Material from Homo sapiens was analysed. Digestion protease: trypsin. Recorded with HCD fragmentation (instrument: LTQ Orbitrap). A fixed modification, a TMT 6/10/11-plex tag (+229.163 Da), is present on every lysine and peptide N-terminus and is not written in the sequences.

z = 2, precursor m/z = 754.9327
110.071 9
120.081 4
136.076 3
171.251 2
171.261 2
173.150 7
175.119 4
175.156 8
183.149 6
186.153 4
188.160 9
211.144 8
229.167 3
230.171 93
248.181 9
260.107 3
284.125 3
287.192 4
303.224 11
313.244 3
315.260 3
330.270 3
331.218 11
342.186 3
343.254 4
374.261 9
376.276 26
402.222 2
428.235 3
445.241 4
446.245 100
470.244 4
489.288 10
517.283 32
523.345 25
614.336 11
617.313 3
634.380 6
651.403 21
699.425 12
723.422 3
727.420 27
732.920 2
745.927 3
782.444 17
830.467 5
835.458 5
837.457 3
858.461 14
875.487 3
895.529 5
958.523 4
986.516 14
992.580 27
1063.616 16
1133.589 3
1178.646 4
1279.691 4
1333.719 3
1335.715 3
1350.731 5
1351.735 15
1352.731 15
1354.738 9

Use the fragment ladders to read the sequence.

Precursor neutral mass is 1507.851 Da (m/z 754.9327, charge state 2+).

Reading the y ions from the C-terminus, with water plus a proton (19.018) as the start:
y1 376.276: +357.258 = K(+229.16)
y2 523.345: +147.069 = F
y3 651.403: +128.058 = Q
y4 782.444: +131.041 = M
y5 895.529: +113.085 = L/I
y6 992.580: +97.051 = P
y7 1063.616: +71.036 = A
y8 1178.646: +115.030 = D
Remainder from the last y ion to MH+: 330.21 = T with the terminal +229.16

b series, read from the N-terminus, starting from a proton (1.007):
b1 331.218: +330.211 = T with the terminal +229.16
b2 446.245: +115.027 = D
b3 517.283: +71.038 = A
b4 614.336: +97.053 = P
b5 727.420: +113.084 = L/I
b6 858.461: +131.041 = M
b7 986.516: +128.055 = Q
b8 1133.589: +147.073 = F
What remains between the final b ion and the whole peptide (MH+, less water)? 357.26 = K(+229.16)

The spectrum is assigned to TDAPLMQFK, calculated mass 1507.847 Da. Note that the steps do not separate L from I.

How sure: secure
Peak assignments:
mz,ion
376.276,y1
523.345,y2
651.403,y3
782.444,y4
895.529,y5
992.580,y6
1063.616,y7
1178.646,y8
331.218,b1
446.245,b2
517.283,b3
614.336,b4
727.420,b5
858.461,b6
986.516,b7
1133.589,b8
634.380,y3-NH3
428.235,b2-H2O
303.224,a1
489.288,a3
699.425,a5
830.467,a6
958.523,a7
745.927,parent-H2O^2+
183.149,internal-PL-CO
211.144,internal-PL
260.107,internal-MQ
284.125,internal-DAP
342.186,internal-PLM
470.244,internal-PLMQ
617.313,internal-PLMQF
120.081,immonium F
230.171,whole tag